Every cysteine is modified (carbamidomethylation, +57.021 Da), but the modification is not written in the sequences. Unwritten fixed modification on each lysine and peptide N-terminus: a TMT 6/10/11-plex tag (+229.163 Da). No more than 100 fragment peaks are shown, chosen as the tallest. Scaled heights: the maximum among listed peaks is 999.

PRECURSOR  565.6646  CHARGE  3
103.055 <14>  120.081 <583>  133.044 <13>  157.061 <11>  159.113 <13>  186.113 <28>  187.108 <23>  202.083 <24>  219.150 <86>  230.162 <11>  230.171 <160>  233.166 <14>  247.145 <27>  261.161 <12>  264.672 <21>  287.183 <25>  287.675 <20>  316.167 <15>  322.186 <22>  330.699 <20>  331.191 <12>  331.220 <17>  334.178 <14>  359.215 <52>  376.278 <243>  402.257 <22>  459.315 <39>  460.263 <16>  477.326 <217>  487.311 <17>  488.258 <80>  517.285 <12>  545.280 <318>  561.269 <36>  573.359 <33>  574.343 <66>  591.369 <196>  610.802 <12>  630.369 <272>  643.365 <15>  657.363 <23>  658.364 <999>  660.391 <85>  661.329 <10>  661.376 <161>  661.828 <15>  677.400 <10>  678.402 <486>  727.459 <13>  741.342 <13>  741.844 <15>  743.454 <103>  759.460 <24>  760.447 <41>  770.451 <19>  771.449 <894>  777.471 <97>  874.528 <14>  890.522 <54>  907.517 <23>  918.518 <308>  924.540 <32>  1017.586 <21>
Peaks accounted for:
- 376.278: y1
- 477.326: y2
- 591.369: y3
- 678.402: y4
- 777.471: y5
- 924.540: y6
- 359.215: b1
- 488.258: b2
- 545.280: b3
- 658.364: b4
- 771.449: b5
- 918.518: b6
- 1017.586: b7
- 459.315: y2-H2O
- 230.162: y2-H2O^2+
- 573.359: y3-H2O
- 574.343: y3-NH3
- 287.183: y3-H2O^2+
- 287.675: y3-NH3^2+
- 660.391: y4-H2O
- 661.376: y4-NH3
- 330.699: y4-H2O^2+
- 331.191: y4-NH3^2+
- 759.460: y5-H2O
- 760.447: y5-NH3
- 907.517: y6-NH3
- 331.220: a1
- 460.263: a2
- 517.285: a3
- 630.369: a4
- 743.454: a5
- 890.522: a6
- 159.113: internal-VS-CO
- 187.108: internal-VS
- 202.083: internal-SN
- 219.150: internal-FV-CO
- 233.166: internal-IF-CO
- 247.145: internal-FV
- 261.161: internal-IF
- 316.167: internal-FVS-H2O
- 334.178: internal-FVS
- 120.081: imm. F
- 230.171: tag ion
Candidates:
1. EEGLIFVSNTK (99%)
Precursor error: +3.7 ppm
Share of listed intensity explained: 95%
Bonds covered: 10 of 10
Protein match: Putative cell wall binding repeat 2-containing protein (Dhaf_4483, B8FWI6)
Protein positions: 546-556
Stretches of unproven order: none

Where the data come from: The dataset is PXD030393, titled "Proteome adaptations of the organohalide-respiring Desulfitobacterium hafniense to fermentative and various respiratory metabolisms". Sample from Desulfitobacterium hafniense DCB-2. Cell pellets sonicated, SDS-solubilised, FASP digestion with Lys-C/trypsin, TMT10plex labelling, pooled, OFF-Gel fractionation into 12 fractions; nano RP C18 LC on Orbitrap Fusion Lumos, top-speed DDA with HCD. Experimental condition: strain: DCB-2; material: cells; extract: OFF-Gel peptide fraction; fraction: 02. The digestion used trypsin. Instrument: Orbitrap Fusion Lumos (fragmentation by HCD).